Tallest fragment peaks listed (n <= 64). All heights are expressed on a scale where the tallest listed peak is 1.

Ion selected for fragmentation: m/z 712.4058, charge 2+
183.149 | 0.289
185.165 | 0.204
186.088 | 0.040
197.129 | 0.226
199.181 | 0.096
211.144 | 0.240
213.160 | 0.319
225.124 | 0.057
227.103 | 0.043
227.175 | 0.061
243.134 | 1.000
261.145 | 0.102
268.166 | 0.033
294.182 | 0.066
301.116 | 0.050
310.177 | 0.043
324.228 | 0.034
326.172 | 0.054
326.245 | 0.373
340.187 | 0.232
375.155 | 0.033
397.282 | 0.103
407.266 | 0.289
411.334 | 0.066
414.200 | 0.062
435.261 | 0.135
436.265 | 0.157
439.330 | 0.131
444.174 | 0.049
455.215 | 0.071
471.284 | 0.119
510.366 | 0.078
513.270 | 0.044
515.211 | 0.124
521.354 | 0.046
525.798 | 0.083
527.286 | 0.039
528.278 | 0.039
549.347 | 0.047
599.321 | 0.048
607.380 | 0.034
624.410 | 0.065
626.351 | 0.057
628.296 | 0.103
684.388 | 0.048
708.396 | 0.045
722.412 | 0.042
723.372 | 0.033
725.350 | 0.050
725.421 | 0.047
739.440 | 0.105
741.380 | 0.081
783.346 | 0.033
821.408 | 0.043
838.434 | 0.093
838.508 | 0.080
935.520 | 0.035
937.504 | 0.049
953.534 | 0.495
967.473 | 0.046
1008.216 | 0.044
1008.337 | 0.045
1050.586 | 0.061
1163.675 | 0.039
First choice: LVLIANDVDPIEL - very strong, 99%
Mods: none
Elemental formula: C65H110N14O21
Error: +0.0 ppm
Intensity explained: 67%
Backbone bonds with an ion: 10 of 12
Measured neutral mass: 1422.797 Da
Identified fragments:
- PI-CO internal, 183.149
- a2, 185.165
- AN internal, 186.088
- LI-CO internal, 199.181
- PI internal, 211.144
- b2, 213.160
- LI internal, 227.175
- y2-H2O, 243.134
- y2, 261.145
- AND internal, 301.116
- DPI internal, 326.172
- b3, 326.245
- PIE internal, 340.187
- VLIA internal, 397.282
- a4, 411.334
- IAND internal, 414.200
- b4, 439.330
- NDVD internal, 444.174
- DPIE internal, 455.215
- y4, 471.284
- b5, 510.366
- b6-NH3, 607.380
- b6, 624.410
- b7-NH3, 722.412
- b7, 739.440
- b8, 838.508
- b9-H2O, 935.520
- b9, 953.534
- y9-H2O, 967.473
- b10, 1050.586
- b11, 1163.675

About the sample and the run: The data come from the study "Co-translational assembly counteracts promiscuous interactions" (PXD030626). The sample was obtained from Saccharomyces cerevisiae. For digestion, trypsin was used. Spectra from Orbitrap Fusion Lumos. Fragment m/z values are singly charged equivalents where a charge could be assigned, and as recorded otherwise.